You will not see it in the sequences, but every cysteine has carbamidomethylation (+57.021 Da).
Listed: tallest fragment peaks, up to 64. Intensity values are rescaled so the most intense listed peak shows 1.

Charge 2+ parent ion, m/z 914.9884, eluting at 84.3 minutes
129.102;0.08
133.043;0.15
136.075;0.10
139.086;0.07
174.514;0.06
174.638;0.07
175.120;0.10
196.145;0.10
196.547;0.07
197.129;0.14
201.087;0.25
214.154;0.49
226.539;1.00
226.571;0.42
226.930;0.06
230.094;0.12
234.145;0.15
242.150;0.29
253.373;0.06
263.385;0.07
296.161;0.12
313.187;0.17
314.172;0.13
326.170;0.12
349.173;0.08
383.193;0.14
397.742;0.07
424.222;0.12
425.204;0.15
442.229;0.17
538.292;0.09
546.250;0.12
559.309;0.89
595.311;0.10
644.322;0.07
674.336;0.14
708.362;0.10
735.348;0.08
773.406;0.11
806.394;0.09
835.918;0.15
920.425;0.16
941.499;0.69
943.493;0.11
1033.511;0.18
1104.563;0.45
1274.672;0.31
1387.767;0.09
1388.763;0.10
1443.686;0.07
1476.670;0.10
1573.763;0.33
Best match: QIAELGIYPAVDPLDSK, very strong
Calculated monoisotopic mass: 1827.9618 Da
Bond coverage: 11 of 16
Measured neutral mass: 1827.962 Da
Residues whose order the peaks leave open: Q1-I2, G6-I7, P9-A10, P13-L14, S16-K17
Peak annotations:
129.102;0.08 = y1-H2O
133.043;0.15 = ?
136.075;0.10 = imm Y
139.086;0.07 = ?
174.514;0.06 = ?
174.638;0.07 = ?
175.120;0.10 = ?
196.145;0.10 = ?
196.547;0.07 = ?
197.129;0.14 = ?
201.087;0.25 = int AE
214.154;0.49 = a2
226.539;1.00 = ?
226.571;0.42 = ?
226.930;0.06 = ?
230.094;0.12 = ?
234.145;0.15 = y2
242.150;0.29 = b2
253.373;0.06 = ?
263.385;0.07 = ?
296.161;0.12 = b3-NH3
313.187;0.17 = b3
314.172;0.13 = int IAE
326.170;0.12 = int DPL
349.173;0.08 = y3
383.193;0.14 = int PAVD
397.742;0.07 = ?
424.222;0.12 = b4-H2O
425.204;0.15 = b4-NH3
442.229;0.17 = b4
538.292;0.09 = b5-NH3
546.250;0.12 = ?
559.309;0.89 = y5
595.311;0.10 = b6-NH3
644.322;0.07 = ?
674.336;0.14 = y6
708.362;0.10 = ?
735.348;0.08 = ?
773.406;0.11 = y7
806.394;0.09 = ?
835.918;0.15 = ?
920.425;0.16 = ?
941.499;0.69 = y9
943.493;0.11 = ?
1033.511;0.18 = ?
1104.563;0.45 = y10
1274.672;0.31 = y12
1387.767;0.09 = ?
1388.763;0.10 = ?
1443.686;0.07 = ?
1476.670;0.10 = ?
1573.763;0.33 = ?
Looks chimeric with: CPPSDQLLNALMDNSR (2+), giving 175.120 y1 | 735.348 y6 | 920.425 y8 | 1033.511 y9 | 1573.763 y14

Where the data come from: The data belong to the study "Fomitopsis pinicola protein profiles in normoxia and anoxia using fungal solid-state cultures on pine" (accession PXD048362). This sample is of Fomitopsis pinicola origin. Enzyme: trypsin. MS/MS acquired on Orbitrap Exploris 480.